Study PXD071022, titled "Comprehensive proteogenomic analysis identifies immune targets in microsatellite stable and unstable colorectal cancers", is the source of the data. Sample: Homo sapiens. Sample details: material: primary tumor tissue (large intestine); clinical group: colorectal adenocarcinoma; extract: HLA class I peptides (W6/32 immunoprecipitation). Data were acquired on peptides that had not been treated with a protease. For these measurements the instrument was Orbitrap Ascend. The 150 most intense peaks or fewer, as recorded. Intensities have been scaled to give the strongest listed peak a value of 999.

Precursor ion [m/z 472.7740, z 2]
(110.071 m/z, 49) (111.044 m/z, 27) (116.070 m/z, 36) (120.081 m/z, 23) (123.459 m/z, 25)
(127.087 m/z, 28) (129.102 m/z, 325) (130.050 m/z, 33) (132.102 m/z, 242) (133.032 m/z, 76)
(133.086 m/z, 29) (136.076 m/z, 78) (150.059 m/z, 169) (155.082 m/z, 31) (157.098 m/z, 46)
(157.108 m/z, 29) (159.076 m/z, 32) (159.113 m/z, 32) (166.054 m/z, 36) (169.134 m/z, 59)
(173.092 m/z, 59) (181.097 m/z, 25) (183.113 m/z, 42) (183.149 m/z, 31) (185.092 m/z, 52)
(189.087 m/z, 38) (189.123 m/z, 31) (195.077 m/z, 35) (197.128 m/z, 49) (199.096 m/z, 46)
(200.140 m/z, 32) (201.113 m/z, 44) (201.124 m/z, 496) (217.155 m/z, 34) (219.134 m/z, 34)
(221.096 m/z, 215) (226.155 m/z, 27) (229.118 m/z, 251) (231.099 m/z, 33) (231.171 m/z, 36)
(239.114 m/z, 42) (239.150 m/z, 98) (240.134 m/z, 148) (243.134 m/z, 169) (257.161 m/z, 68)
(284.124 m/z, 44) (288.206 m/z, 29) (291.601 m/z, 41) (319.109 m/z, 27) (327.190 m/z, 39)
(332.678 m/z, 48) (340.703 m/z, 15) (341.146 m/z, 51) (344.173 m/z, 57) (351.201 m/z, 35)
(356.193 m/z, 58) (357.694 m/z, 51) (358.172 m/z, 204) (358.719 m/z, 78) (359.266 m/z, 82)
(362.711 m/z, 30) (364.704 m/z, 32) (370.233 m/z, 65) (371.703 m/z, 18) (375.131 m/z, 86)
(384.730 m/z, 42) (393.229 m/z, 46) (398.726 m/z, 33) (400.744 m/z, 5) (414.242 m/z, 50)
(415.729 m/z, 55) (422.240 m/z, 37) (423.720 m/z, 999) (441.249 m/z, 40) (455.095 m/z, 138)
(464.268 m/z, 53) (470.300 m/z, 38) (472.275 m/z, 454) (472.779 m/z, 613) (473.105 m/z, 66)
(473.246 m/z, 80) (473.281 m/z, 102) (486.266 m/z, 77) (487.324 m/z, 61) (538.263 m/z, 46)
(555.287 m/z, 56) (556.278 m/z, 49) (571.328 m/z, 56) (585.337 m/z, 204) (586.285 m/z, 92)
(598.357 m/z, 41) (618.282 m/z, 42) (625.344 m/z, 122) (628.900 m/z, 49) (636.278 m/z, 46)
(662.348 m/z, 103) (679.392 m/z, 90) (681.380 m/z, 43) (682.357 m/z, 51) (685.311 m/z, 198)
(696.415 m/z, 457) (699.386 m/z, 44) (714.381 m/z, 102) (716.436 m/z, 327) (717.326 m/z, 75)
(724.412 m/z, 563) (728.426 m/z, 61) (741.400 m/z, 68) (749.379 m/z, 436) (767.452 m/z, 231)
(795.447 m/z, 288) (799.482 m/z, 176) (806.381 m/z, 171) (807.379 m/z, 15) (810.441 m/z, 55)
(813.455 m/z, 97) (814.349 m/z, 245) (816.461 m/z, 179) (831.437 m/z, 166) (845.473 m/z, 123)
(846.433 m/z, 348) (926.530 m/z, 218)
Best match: VETQQKVL (very high, 99%)
Modified residues: none | Calculated monoisotopic mass: 943.5338 Da | Bonds covered: 6 of 7 | Protein: CCAAT/enhancer-binding protein alpha (CEBPA, P49715) | Location: 308-315 | Neutral mass: 943.533 Da
Labelled peaks: y1 (132.102), y2 (231.171), y3 (359.266), y4 (487.324), y6 (716.436), y6(2+) (358.719), y7 (845.473), b2 (229.118), b5 (586.285), b6 (714.381), b6(2+) (357.694), b7 (813.455), y4-NH3 (470.300), y5-NH3 (598.357), y7-H2O(2+) (414.242), b7-H2O (795.447), a2 (201.124), precursor-NH3(2+) (464.268), precursor(2+) (472.779), int TQQ (358.172), int TQQK (486.266), precursor(2+) 13C (473.281)